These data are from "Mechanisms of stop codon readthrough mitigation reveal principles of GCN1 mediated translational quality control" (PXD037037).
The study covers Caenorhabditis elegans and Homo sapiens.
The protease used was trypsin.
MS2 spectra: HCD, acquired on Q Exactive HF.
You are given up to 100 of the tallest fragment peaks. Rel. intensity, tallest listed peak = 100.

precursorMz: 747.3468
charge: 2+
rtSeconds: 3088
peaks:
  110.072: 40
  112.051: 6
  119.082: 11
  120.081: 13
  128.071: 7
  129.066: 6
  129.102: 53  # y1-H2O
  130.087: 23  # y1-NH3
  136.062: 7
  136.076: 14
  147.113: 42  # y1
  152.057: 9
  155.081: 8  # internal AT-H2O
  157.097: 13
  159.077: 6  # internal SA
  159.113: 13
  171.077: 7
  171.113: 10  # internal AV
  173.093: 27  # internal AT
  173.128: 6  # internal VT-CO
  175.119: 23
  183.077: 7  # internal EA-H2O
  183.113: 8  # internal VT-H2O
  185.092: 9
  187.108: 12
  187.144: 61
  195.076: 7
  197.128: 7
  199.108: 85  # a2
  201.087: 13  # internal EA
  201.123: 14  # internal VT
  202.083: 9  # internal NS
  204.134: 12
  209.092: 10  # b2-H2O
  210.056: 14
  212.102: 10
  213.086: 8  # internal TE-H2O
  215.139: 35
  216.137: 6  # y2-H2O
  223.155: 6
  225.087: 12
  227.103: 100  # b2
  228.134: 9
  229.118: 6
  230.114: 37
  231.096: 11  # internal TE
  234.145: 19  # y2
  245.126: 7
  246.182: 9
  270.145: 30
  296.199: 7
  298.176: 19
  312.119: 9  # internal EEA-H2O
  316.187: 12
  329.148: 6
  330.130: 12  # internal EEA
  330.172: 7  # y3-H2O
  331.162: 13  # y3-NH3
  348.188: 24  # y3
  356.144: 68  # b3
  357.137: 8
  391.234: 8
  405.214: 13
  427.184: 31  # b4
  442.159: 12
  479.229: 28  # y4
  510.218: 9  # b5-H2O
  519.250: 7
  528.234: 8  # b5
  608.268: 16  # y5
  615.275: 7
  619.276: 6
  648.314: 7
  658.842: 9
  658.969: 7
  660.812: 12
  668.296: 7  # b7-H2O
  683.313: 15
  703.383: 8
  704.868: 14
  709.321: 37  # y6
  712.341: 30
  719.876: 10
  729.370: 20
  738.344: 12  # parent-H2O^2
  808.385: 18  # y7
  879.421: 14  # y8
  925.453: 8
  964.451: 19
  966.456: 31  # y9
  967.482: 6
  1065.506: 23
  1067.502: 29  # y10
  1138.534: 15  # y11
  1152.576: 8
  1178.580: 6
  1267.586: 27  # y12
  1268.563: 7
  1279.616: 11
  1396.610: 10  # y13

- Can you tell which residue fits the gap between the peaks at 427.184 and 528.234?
  The gap equals 101.050 and corresponds to threonine (T), which has a residue mass of 101.048.

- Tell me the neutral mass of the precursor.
  Subtract 1.00728 from the m/z and multiply the result by 2: 1492.679 Da.

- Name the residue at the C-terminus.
  The residue is lysine (K).

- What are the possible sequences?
  PEEATSAVTEMNSK (confidence 0.99)